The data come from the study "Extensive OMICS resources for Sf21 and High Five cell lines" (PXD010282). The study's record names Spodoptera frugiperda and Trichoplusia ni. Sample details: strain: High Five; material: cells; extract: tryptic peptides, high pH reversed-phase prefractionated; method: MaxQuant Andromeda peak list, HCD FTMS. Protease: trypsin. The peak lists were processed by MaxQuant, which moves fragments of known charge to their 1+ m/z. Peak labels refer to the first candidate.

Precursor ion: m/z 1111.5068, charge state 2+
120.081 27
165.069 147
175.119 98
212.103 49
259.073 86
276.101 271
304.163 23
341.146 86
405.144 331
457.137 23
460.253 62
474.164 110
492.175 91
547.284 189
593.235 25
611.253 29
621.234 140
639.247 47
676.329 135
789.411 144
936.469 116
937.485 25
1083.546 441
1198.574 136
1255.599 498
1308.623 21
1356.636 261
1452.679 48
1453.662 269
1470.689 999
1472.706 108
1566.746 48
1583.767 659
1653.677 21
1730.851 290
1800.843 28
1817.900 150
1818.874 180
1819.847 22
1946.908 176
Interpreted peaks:
  1470.689 y13
  1583.767 y14
  1255.599 y11
  1083.546 y9
  405.144 b3
  1730.851 y15
  276.101 b2
  1453.662 y13-NH3
  1356.636 y12
  547.284 y5
  1946.908 y17
  789.411 y7
  621.234 b5-H2O
  1198.574 y10
  676.329 y6
  936.469 y8
  474.164 b4-H2O
  175.119 y1
  492.175 b4
  341.146 b3-CH4SO
  259.073 b2-NH3
  460.253 y4
  212.103 b2-CH4SO
  1566.746 y14-NH3
  1452.679 y13-H2O
  639.247 b5
  611.253 a5
  1800.843 y16-NH3
  120.081 immonium F
  304.163 y2
Leading candidate: M(ox)QESFINTGDFFLESGVER
Posterior probability: 0.99
Modifications: oxidation on M1 | Elemental formula: C97H144N24O34S | Error: -0.3 ppm | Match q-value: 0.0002 | Organism: Trichoplusia ni | Neutral mass: 2220.999 Da | Residues whose order the peaks leave open: M1-Q2, G16-V17